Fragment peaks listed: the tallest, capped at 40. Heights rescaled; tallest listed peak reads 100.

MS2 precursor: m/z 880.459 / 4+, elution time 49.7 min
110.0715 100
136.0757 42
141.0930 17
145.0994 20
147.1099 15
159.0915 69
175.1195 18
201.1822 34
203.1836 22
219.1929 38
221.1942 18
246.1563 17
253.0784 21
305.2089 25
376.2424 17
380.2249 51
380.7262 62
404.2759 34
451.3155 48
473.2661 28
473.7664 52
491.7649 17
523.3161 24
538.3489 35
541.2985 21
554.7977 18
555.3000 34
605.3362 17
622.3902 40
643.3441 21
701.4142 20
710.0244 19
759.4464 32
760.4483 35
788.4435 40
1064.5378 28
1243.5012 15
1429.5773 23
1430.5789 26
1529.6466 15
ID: [iTRAQ8plex]-NSHPIEVPVGHPSEVDEIFDDISYSK[iTRAQ8plex] (0.90)
PTMs: an iTRAQ 8-plex tag on the N-terminus and an iTRAQ 8-plex tag on K26
Theoretical neutral mass: 3517.7827 Da
Matched intensity: 32%
Species: Penaeus vannamei
Peaks accounted for: 110.0715 is immonium H, 136.0757 is immonium Y, 451.3155 is y_1, 491.7649 is b_6^2, 538.3489 is y_2, 541.2985 is b_7^2, 643.3441 is b_3, 701.4142 is y_3, 710.0244 is b_17^3, 788.4435 is y_4, 1064.5378 is b_17^2

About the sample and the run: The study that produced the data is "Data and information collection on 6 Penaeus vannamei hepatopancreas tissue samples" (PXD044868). Sample source (organism): Penaeus vannamei. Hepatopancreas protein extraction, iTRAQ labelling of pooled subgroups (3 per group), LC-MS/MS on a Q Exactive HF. Experimental condition: material: hepatopancreas; treatment: white spot syndrome virus infection; time: 12 h post infection. Peptides were produced with trypsin as the protease. Note that the instrument was Q Exactive HF.